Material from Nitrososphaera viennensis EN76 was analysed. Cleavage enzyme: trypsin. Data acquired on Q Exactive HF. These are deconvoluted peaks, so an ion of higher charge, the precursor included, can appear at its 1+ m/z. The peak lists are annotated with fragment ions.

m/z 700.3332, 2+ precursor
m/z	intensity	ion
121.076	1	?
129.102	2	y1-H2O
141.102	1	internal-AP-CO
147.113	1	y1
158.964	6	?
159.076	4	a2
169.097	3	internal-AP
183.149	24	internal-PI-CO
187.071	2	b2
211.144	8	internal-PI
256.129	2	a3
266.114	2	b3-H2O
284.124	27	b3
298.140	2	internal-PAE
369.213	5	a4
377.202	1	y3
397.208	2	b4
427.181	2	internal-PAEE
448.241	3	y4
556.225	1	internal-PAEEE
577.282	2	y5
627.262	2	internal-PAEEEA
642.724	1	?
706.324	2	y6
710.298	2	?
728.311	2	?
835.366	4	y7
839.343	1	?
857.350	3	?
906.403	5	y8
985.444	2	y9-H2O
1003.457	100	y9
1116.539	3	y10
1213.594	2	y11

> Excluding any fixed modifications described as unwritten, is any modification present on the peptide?
No, none.

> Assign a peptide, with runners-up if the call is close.
1. DAPIPAEEEATEK, probability 99%

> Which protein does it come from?
Uncharacterized protein (NVIE_010650, A0A060HNZ6), residues 167 to 179.

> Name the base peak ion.
For m/z 1003.457, the assignment is y9: the last 9 residues (PAEEEATEK), charge 1+.

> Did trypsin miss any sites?
No.